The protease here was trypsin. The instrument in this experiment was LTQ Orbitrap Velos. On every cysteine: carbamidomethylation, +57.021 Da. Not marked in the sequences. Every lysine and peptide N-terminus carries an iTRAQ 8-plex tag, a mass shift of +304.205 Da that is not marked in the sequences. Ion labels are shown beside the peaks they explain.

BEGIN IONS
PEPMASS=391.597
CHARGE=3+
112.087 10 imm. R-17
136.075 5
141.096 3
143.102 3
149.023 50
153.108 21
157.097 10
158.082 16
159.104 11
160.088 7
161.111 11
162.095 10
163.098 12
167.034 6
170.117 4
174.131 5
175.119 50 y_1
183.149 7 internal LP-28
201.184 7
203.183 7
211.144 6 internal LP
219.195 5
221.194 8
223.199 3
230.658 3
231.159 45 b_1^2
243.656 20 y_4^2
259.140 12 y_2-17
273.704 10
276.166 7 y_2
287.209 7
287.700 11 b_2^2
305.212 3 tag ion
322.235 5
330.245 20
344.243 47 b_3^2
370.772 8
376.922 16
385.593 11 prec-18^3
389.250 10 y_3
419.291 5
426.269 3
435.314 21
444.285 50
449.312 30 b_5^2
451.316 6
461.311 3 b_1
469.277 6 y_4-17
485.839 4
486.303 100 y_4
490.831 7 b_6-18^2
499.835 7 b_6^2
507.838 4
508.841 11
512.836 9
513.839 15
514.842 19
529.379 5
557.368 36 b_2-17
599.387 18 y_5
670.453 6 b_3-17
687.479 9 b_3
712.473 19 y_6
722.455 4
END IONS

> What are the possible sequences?
RILPITR - 99%

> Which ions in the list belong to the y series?
y1, y2, y3, y4, y5 and y6.

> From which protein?
F-actin-capping protein subunit alpha (PTTT1_LOCUS38054, A0A8J9SSG8), residues 194 to 200.